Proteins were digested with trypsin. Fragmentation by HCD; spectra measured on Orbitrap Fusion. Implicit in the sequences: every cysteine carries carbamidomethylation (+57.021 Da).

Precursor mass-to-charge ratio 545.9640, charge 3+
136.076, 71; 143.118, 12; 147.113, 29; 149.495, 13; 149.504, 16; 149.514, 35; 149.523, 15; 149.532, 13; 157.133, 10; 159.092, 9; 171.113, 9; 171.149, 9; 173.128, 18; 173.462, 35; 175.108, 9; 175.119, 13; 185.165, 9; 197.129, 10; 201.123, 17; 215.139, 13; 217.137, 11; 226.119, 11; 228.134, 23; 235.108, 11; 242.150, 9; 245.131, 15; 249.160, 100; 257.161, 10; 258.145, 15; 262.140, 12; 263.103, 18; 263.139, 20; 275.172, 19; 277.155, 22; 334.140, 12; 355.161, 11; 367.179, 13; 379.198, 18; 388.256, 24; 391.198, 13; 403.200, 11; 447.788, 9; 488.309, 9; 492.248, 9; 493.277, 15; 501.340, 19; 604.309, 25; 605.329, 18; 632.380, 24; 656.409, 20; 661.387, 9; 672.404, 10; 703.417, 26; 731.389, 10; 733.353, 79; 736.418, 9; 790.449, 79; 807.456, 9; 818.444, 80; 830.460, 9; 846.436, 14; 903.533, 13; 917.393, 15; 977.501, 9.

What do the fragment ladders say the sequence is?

From precursor m/z 545.9640 and charge 3+, the neutral mass comes to 1634.870 Da.

y series, read from the C-terminus, starting from water plus a proton (19.018):
y1 147.113: +128.095 = K
y2 275.172: +128.059 = Q
y3 388.256: +113.084 = L/I
y4 501.340: +113.084 = L/I
y5 632.380: +131.040 = M
y6 703.417: +71.037 = A
y7 790.449: +87.032 = S
y8 903.533: +113.084 = L/I
The last y ion falls 732.34 short of MH+, which corresponds to an open gap

For the b series, read from the N-terminus and start from a proton (1.007):
b(n) 379.198: +378.191 = an open gap
b(n) 604.309: +225.111 = a gap that may be P + Q (this step gives no order)
b(n) 733.353: +129.044 = E
b(n) 846.436: +113.083 = L/I

Together the steps give [378.191][225.111]ELSAMLLQK, with each open stretch written as its mass. Read L as L or I.

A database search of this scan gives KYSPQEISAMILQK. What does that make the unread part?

Gap 378.191 -> KYS (378.190)
Gap 225.111 -> PQ (225.111)
Calculated mass 1634.870 Da; observed 1634.870 Da.

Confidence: 99%
Matched peaks: 147.113 y1, 275.172 y2, 388.256 y3, 501.340 y4, 632.380 y5, 703.417 y6, 790.449 y7, 903.533 y8, 379.198 b3, 604.309 b5, 733.353 b6, 367.179 b6(2+), 846.436 b7, 257.161 y2-18, 258.145 y2-17, 818.444 prec(2+), 355.161 internal PQE, 403.200 internal ISAM, 136.076 immonium Y